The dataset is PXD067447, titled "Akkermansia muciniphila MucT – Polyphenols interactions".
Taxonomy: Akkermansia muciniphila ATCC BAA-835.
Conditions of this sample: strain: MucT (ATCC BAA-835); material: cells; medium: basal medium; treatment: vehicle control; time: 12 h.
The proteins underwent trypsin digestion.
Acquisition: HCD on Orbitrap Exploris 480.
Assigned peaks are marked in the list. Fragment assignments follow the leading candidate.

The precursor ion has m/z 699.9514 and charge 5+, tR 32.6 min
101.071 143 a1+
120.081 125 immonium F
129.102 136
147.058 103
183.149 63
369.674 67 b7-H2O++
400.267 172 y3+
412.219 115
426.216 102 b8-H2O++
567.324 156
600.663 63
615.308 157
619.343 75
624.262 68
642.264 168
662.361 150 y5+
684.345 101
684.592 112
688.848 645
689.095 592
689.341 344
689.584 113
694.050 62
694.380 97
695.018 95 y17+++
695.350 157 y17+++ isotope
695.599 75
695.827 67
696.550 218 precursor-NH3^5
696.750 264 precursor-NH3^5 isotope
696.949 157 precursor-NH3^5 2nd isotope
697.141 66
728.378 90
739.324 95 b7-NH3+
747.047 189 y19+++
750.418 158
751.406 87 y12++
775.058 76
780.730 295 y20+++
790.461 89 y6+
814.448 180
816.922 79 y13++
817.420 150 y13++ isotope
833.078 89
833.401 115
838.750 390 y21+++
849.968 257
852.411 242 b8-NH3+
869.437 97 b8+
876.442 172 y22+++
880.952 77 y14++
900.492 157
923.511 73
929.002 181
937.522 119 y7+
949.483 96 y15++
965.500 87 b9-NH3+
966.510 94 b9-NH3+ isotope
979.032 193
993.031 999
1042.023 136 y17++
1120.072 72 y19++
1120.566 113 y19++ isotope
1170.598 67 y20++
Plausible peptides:
- QTADKDPIIC(+71.04)TGVGQHQMFAAQFFKFDKPR (confidence 0.40)
- something unlisted (confidence 0.60)